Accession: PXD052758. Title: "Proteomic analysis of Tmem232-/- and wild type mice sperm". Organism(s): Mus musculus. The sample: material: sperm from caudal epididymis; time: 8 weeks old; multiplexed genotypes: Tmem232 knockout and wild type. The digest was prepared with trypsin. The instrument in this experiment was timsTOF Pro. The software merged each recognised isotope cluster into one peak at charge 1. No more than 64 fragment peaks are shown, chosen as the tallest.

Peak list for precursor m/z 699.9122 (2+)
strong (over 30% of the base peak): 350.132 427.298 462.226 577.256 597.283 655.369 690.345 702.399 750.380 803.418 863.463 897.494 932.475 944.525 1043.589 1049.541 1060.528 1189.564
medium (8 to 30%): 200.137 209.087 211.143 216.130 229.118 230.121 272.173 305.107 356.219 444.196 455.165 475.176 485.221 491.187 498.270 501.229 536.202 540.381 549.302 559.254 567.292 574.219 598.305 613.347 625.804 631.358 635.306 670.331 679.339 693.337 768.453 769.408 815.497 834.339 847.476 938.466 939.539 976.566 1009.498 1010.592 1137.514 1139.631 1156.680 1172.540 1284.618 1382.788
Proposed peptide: KNLVELAELELK
Match probability: 99%
Formula: C63H111N15O20
Mass error: -2.2 ppm
Share of listed intensity explained: 21%
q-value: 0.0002
Precursor neutral mass: 1397.810 Da
Order not shown by the fragments: K1-N2, L11-K12
Explained peaks: 613.35 y5-H2O | 631.36 y5 | 702.40 y6 | 768.45 b7 | 815.50 y7 | 897.49 b8 | 944.53 y8 | 1010.59 b9 | 1043.59 y9 | 1139.63 b10 | 1156.68 y10